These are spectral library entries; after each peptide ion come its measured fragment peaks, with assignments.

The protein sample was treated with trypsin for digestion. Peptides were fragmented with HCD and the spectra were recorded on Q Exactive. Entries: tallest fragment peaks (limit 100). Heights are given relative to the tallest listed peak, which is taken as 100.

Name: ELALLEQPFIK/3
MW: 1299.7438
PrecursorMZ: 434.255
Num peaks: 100
96.776 14
98.984 13
101.071 45 imm. Q
102.055 61 a1+
110.072 3
112.087 4
115.087 4
120.081 38 imm. F
129.066 21
129.102 23 y1-H2O+
130.050 15
130.065 4
130.086 19 y1-NH3+
132.102 5
136.076 20
141.066 6
142.110 4
143.118 6
144.102 4
147.076 5
147.113 36 y1+
157.133 19 internal LA-CO
158.092 4
159.076 5
166.086 4
169.133 5
173.128 5
175.119 18
178.086 4
185.128 16 internal LA
187.071 5
195.077 2
197.128 30
199.180 9 internal LL-CO
201.124 4
210.950 6
212.103 2
215.139 24 a2+
217.134 23 internal PF-CO
225.123 8 b2-H2O+
227.175 8 internal LL
229.081 5
233.165 10
234.148 6
240.097 12
242.150 4
242.186 5 y2-H2O+
243.134 36 b2+
244.166 6
245.128 58 internal PF
252.663 21 y4++
253.082 5
253.189 2
260.197 36 y2+
263.139 4
265.118 4
268.167 9
274.118 5
277.088 8
284.649 2
288.202 9
296.160 19 b3-H2O+
298.212 11 internal LAL
307.139 6
307.685 7
314.171 46 b3+
335.134 4
340.166 2
347.125 6
356.215 7 internal LLE
358.212 16 internal PFI
371.192 6 internal LEQ
375.234 5
381.250 20
382.246 6
399.258 9 a4+
403.657 2
406.212 5
407.266 17 y3+
409.244 27 b4-H2O+
416.244 3
427.255 32 b4+
441.250 4
444.213 3
495.318 3
504.318 100 y4+
512.344 5 a5+
522.331 8 b5-H2O+
540.341 11 b5+
556.298 2
566.314 8
614.367 12
615.352 28 y5-NH3+
632.372 6 y5+
669.379 4 b6+
726.381 15
743.403 6 y6-H2O+
744.395 5 y6-NH3+
761.418 12 y6+
874.502 7 y7+
Chance of being right: 99%

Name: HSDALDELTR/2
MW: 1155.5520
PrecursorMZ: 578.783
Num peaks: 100
82.379 2
83.061 2
84.045 12 imm. E-H2O
84.082 3
86.097 8 imm. L/I
96.775 16
101.071 10
102.056 9 imm. E
105.066 9
110.072 100 imm. H
110.079 3
112.087 2 imm. R-NH3
120.081 7
127.087 2
129.066 5
129.103 32
130.086 2
136.076 7
138.066 6
141.066 6
147.113 2
153.065 2
155.081 1
156.077 3
158.093 2 y1-NH3+
159.076 9
173.128 2
175.119 13 y1+
180.077 2
183.113 2
186.124 10
187.071 35
197.104 5 a2+
198.087 2
199.071 3
200.139 6
201.087 2
201.123 3
202.082 3
214.118 3
225.098 22 b2+
228.135 2
228.171 16
233.125 2
233.164 2
240.097 3
240.133 1
256.165 8
262.150 2
276.301 2
292.104 3
316.114 25
317.193 6
331.198 1
336.975 2
340.125 6 b3+
345.212 13
371.211 7
387.189 3 internal SDAL
389.252 2 y3+
397.208 6
398.217 7
411.161 3 b4+
415.179 2 internal DALD
471.755 2
518.291 11 y4+
531.280 2
533.273 3
560.771 2
561.283 6
569.776 34 parent-H2O++
573.785 1
573.891 2
595.308 2
621.254 2 b6-H2O+
632.325 2
633.326 6 y5+
639.273 3 b6+
651.318 2
664.275 2
685.404 2
724.348 6
741.414 44
746.406 3 y6+
795.387 9
800.431 2
817.439 12 y7+
870.461 3
884.457 2
899.501 11
901.474 2
924.422 7
932.470 16 y8+
942.493 9
943.513 3
970.548 2
1001.488 2 y9-H2O+
1019.499 30 y9+
1029.474 6
1143.804 2
Chance of being right: 99%

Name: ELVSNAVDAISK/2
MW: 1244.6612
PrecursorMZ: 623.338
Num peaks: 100
86.097 19 imm. L/I
87.056 2 imm. N
96.774 6
96.781 2
100.491 2
100.498 5
100.608 1
102.055 7 a1+
111.505 2
120.081 4
129.066 3
129.102 7 y1-H2O+
130.086 5 y1-NH3+
136.076 2
141.066 2
143.118 4
147.113 9 y1+
157.134 1
159.112 7 internal VS-CO
173.128 6 internal IS-CO
175.119 3
185.165 6 internal LV-CO
186.086 1 internal NA
187.108 8 internal VS
197.128 18
199.180 2
201.123 9 internal IS
202.082 7 internal SN
213.159 3 internal LV
215.139 100 a2+
215.155 2
215.160 2
225.123 19 b2-H2O+
234.122 1
234.145 33 y2+
243.109 2
243.134 88 b2+
243.153 2
243.159 2
273.119 5 internal SNA
283.104 3
286.139 4 internal AVD
294.180 1
296.197 14
301.150 4 internal VSN
314.207 5 a3+
319.121 3
324.191 16 b3-H2O+
327.166 5
342.202 9 b3+
347.229 10 y3+
355.161 2
357.174 4 internal AVDA
372.188 7 internal VSNA
393.213 3
398.130 4
411.223 8 b4-H2O+
418.266 15 y4+
470.259 1
471.215 2
493.762 2 y10-NH3++
507.253 1
525.267 1 b5-H2O+
533.293 29 y5+
540.240 2
541.224 4
558.252 8
572.267 1
572.349 1
573.352 1
579.277 1
584.299 1
596.304 15 b6-H2O+
597.291 6 b6-NH3+
614.318 3 b6+
632.360 35 y6+
640.286 1
643.339 2
653.327 2
654.306 2
657.321 2
671.336 7
672.325 2
688.381 2
703.397 32 y7+
715.329 2
770.400 1
800.407 4 y8-NH3+
816.408 3
817.437 38 y8+
886.456 4 y9-H2O+
887.446 9 y9-NH3+
897.428 1
904.472 96 y9+
912.459 2
915.448 3
930.500 1
986.510 3 y10-NH3+
1003.541 45 y10+
1043.588 1
Chance of being right: 99%

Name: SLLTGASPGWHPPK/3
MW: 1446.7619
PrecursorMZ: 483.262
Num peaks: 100
101.071 6
102.055 11
110.072 11 imm. H
120.081 27
126.055 4
129.066 4
129.102 16 y1-H2O+
130.086 7 y1-NH3+
131.081 4
132.066 8
136.076 29
141.102 6
142.123 4
143.118 12
144.102 47
147.113 11 y1+
154.050 4
155.082 4
157.134 4
158.092 5
159.077 17
159.112 5
169.097 7
169.134 12
171.076 6
171.113 9 y3++
171.149 17
173.128 100 a2+
175.119 20
183.112 5 b2-H2O+
183.149 4
185.092 6
187.108 5
187.144 12
189.087 14
197.128 11
199.145 7
200.139 11
201.123 45 b2+
203.102 9
204.134 4
207.112 12
215.139 14
216.098 6 internal GAS
217.082 13
221.129 7
228.134 5
230.113 10 internal TGA
231.097 5
235.105 6
243.133 4
244.166 26 y2+
254.149 7
288.203 7
291.170 9
299.135 7
301.118 7
317.146 5 internal TGAS
319.165 4
331.125 6
341.218 46 y3+
354.706 5
399.187 4
409.719 18 y7++
414.246 6
422.232 4
453.238 9 y8++
453.734 6 y8++ iso1
469.250 16
478.218 8 internal PGWH
504.273 4
517.265 10 y10++
522.292 10
529.272 6
532.777 13
547.313 8
567.786 12 y11++
572.304 5
574.295 4
576.297 7
600.309 8
624.328 5 y12++
632.379 8
635.372 4
646.379 14
648.310 4
718.408 5
721.380 5 y6+
734.391 6
770.380 11
772.420 12
793.444 10
818.431 28 y7+
843.457 8
905.460 8 y8+
907.445 4
1006.503 5
1033.514 6 y10+
1034.519 6 y10+ iso1
1064.543 4
Chance of being right: 99%

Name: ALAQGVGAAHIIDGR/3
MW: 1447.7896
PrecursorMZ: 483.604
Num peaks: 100
101.071 4 imm. Q
102.055 3
110.072 6 imm. H
120.081 17
129.102 32
130.086 5
136.076 8
143.118 10
144.102 49
147.113 5
157.134 60 a2+
158.068 3
158.092 8 y1-NH3+
159.113 4
171.112 3
175.119 14 y1+
183.076 5
183.149 2
185.128 41 b2+
186.087 21
187.107 2
187.144 2
197.165 3
200.103 9 internal GAA
201.123 4
207.112 9
211.144 5
215.139 2
217.116 3
225.195 4
228.134 5 internal VGA
232.140 22 y2+
237.124 3
240.135 2
242.186 2
253.191 4
254.150 5
256.165 9 b3+
257.124 14 internal AQG
271.176 8
276.155 3
282.144 5
284.160 3
291.170 10
298.213 2
299.171 100 internal VGAA
302.172 6
319.166 5
325.188 4
327.166 12
328.198 3
342.214 14
353.182 10
355.699 4 y6++
367.233 8
370.208 83 internal LAQG
375.224 3
391.216 4 y7++
412.257 3
412.757 4
438.271 9
446.261 2
451.231 3
455.244 6 y9++
455.299 3
460.251 8 y4+
466.250 3
470.272 12
473.720 3
475.256 3
480.246 3
504.783 3 y10++
527.786 8
533.293 18 y11++
547.313 6
557.301 2
573.337 7 y5+
577.319 19
588.320 3 y12-H2O++
588.812 13 y12-NH3++
597.320 3
609.795 2
610.303 3
615.322 3
618.733 4
632.840 8 y13++
633.860 24
646.376 15
710.393 7 y6+
724.366 19
733.409 5
749.504 3
781.432 5 y7+
793.446 11
797.402 6
820.389 3
837.451 3
852.459 3 y8+
909.487 10 y9+
1065.577 5 y11+
Chance of being right: 99%